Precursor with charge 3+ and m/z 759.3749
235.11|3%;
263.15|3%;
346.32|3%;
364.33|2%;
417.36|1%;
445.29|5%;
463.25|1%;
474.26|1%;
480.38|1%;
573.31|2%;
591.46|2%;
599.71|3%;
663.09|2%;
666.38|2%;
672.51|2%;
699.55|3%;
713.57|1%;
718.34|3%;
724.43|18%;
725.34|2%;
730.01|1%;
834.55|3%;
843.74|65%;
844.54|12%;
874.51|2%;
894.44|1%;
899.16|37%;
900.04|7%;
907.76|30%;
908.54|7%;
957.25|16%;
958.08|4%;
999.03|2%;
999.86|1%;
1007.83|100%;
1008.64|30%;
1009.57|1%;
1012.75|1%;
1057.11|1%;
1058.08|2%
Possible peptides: {"YVTVQPYTSQSKDE[Carbamidomethyl]IGFEK": "doubtful", "YVTVQPYTSQSKD[Carbamidomethyl]EIGFEK": "doubtful", "YVTVQPYTSQSKDEIGFE[Carbamidomethyl]K": "doubtful"}
Neutral mass: 2275.103 Da
Ion assignments for the leading candidate:
235.11,a2
263.15,b2
346.32,b3-18
364.33,b3
445.29,b4-18
573.31,b5-18
591.46,b5
843.74,y14^2
899.16,b15^2
907.76,y15^2
957.25,y16^2
1007.83,y17^2

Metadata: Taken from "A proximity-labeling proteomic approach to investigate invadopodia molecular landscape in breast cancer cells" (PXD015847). Biological source: Homo sapiens. BioID proximity biotinylation was used to map the in-cell neighbours of the invadopodia protein Tks5 in MDA-MB-231 breast cancer cells seeded on gelatin. Biotinylated proteins captured from cells expressing full-length Tks5-BirA*, PX-domain-deleted Tks5-BirA* (short form, not localized to invadopodia) or BirA* alone were compared by label-free quantification, with biological duplicates each injected three times. Sample details: strain: MDA-MB-231; material: cells; extract: avidin pulldown of biotinylated proteins. Protein digestion was performed with trypsin. Acquisition instrument: LTQ Orbitrap Velos. MS2 resolution: low (0.5 m/z tolerance).